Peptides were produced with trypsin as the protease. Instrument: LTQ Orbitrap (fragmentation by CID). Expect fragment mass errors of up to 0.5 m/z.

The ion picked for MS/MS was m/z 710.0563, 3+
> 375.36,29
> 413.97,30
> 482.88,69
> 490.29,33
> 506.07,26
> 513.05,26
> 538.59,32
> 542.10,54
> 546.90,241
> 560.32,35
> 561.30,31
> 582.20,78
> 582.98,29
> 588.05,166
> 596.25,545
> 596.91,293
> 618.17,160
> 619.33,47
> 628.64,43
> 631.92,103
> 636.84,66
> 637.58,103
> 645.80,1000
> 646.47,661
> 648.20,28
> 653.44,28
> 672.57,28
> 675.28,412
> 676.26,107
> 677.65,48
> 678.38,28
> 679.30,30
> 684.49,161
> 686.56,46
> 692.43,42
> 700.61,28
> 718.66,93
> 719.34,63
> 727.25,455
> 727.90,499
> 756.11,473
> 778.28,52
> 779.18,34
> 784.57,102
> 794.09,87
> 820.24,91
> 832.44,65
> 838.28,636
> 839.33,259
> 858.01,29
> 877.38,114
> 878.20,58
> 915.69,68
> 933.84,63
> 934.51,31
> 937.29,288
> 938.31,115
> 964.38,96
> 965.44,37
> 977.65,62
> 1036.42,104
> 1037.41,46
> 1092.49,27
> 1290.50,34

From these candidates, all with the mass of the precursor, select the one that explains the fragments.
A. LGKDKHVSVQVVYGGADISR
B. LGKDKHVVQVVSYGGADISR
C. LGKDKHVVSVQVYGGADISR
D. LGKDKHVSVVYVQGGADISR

A, that is, LGKDKHVSVQVVYGGADISR.

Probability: 99%
Explained peaks:
- y4, 490.29
- b5, 542.10
- b10^2+ or b16^3+, 546.90
- b11^2+, 596.25
- y6, 618.17
- y6 isotope, 619.33
- b12^2+, 645.80
- y7, 675.28
- y7 isotope, 676.26
- b6, 679.30
- b13^2+, 727.90
- b14^2+, 756.11
- b7, 778.28
- b7 isotope, 779.18
- b15^2+, 784.57
- y15^2+, 794.09
- y8-H2O or b16^2+, 820.24
- y8, 838.28
- y8 isotope, 839.33
- y16^2+, 858.01
- b17^2+, 877.38
- b18^2+, 933.84
- y9, 937.29
- y9 isotope, 938.31
- b9, 964.38
- b9 isotope, 965.44
- b19^2+, 977.65
- y10, 1036.42
- y10 isotope, 1037.41
- b10, 1092.49
- b12, 1290.50